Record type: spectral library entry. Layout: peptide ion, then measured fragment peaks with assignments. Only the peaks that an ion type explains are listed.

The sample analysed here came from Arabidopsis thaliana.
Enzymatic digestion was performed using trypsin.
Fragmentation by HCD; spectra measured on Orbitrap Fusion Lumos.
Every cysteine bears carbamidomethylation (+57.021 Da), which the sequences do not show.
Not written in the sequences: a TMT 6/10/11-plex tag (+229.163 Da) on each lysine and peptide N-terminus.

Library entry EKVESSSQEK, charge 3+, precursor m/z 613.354
230.170 [100] [cleaved tag] 331.218 [13] [a1] 358.739 [20] [b2^2] 359.213 [22] [b1] 376.276 [52] [y1] 408.274 [21] [b3^2]
472.795 [42] [b4^2] 505.319 [27] [y2] 516.311 [14] [b5^2] 559.829 [12] [b6^2] 603.348 [15] [b7^2] 607.351 [18] [prec-H2O^3]
616.349 [7] [y3-NH3] 633.377 [20] [y3] 667.372 [14] [b8^2] 720.409 [18] [y4] 731.894 [22] [b9^2] 740.427 [9] [y9^2]
807.442 [17] [y5] 894.474 [25] [y6] 944.585 [10] [b4] 1023.520 [25] [y7] 1118.646 [6] [b6] 1119.647 [6] [b6 iso1]
1122.587 [8] [y8] 1205.681 [8] [b7]
Chance of being right: 99%

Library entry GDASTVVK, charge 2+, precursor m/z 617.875
230.171 [100] [cleaved tag] 259.197 [4] [a1] 287.192 [9] [b1] 376.277 [73] [y1] 402.220 [59] [b2] 445.263 [5] [a3]
473.258 [17] [b3] 475.346 [33] [y2] 532.294 [4] [a4] 560.291 [19] [b4] 574.415 [21] [y3] 608.872 [17] [prec-H2O^2]
633.344 [8] [a5] 643.329 [10] [b5-H2O] 661.339 [36] [b5] 675.464 [15] [y4] 732.412 [13] [a6] 742.398 [11] [b6-H2O]
760.408 [46] [b6] 762.496 [16] [y5] 831.480 [4] [a7] 833.534 [32] [y6] 859.477 [46] [b7] 930.555 [3] [y7-H2O]
948.561 [7] [y7]
Chance of being right: 99%